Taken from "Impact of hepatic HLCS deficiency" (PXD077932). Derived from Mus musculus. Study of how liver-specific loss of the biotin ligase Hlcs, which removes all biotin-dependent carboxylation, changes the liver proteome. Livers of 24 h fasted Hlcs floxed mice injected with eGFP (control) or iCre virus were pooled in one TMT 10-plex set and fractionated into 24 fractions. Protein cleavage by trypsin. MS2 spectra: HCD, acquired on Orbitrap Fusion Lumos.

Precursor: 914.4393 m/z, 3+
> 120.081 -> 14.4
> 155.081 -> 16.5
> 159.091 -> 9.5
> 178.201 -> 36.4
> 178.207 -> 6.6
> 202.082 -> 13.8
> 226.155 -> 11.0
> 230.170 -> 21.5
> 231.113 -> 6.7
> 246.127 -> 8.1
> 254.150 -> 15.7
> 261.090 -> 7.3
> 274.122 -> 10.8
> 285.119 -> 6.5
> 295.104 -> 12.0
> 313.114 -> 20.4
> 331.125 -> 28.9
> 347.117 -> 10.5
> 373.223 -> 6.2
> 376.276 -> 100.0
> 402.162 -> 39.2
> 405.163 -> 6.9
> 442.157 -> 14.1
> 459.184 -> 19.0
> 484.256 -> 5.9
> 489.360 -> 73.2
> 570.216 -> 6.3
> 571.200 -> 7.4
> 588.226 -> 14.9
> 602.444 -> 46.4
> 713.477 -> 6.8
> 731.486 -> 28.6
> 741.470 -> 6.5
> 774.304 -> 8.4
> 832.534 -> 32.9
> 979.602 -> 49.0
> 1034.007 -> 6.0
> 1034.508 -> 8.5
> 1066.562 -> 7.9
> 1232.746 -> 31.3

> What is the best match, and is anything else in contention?
[Acetyl]-SSNAGEWC[Carbamidomethyl]LMESDPGVFTELIK[TMT6plex] 99%

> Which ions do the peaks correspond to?
mz,ion
120.08,immonium F
155.08,internal PG
159.09,immonium W
202.08,internal SN
230.17,intact tag
246.13,internal C[Carbamidomethyl]L-CO
254.15,internal PGV
261.09,internal ME
274.12,internal C[Carbamidomethyl]L
313.11,b3-H2O
331.13,b3
347.12,internal WC[Carbamidomethyl]
376.28,y1
402.16,b4
405.16,internal C[Carbamidomethyl]LM
442.16,b5-NH3
459.18,b5
489.36,y2
570.22,b6-H2O
571.20,b6-NH3
588.23,b6
602.44,y3
713.48,y4-H2O
731.49,y4
774.30,b7
832.53,y5
979.60,y6
1232.75,y9